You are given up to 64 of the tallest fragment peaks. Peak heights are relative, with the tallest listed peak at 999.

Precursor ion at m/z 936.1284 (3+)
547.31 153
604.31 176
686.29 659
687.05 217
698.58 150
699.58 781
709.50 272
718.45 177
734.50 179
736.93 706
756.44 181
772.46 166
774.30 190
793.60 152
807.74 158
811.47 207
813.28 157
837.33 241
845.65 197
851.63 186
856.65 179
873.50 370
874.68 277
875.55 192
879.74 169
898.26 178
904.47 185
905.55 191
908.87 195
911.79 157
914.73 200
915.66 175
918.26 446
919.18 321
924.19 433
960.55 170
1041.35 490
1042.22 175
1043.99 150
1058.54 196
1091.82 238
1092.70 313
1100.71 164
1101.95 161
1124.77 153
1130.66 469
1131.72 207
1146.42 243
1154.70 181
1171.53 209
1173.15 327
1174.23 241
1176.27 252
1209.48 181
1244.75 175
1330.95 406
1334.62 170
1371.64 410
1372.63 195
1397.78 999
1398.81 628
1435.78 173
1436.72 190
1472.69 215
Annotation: 604.31 = y4 | 960.55 = y7 | 1146.42 = y9 | 1371.64 = y11 | 686.29 = y11²⁺ | 1472.69 = y12 | 736.93 = y12²⁺ | 1124.77 = y19²⁺ | 873.50 = b8 | 1058.54 = b10 | 1435.78 = b13 | 718.45 = b13²⁺ | 924.19 = b17²⁺ | 1330.95 = b23²⁺ | 756.44 = b7-H2O | 709.50 = b13-H2O²⁺ | 1372.63 = y11 isotope | 1436.72 = b13 isotope
First choice: QLGIFSQVGQLYTPQDADQLM(ox)FYK
Match confidence: probable
Chemical formula: C128H192N30O39S
Error: -1.8 ppm
Share of listed intensity explained: 31%
Bonds covered: 9 of 23
Precursor neutral mass: 2805.363 Da
Order not fixed by the main ion series: Q1-F5, S6-V8, G9-Q10, L11-Y12, P14-Q15, D16-A17, D18-L20, M21-Y23

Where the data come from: Sample conditions: organism: groundwater microbial community; material: filtered groundwater biomass; setting: high-CO2 cold-water geyser groundwater; extract: SDS protein extract, in-gel tryptic digest. Proteins were subjected to digestion with trypsin. Mass spectrometer: LTQ Orbitrap Elite. Fragmentation method: CID. Expect fragment mass errors of up to 0.5 m/z.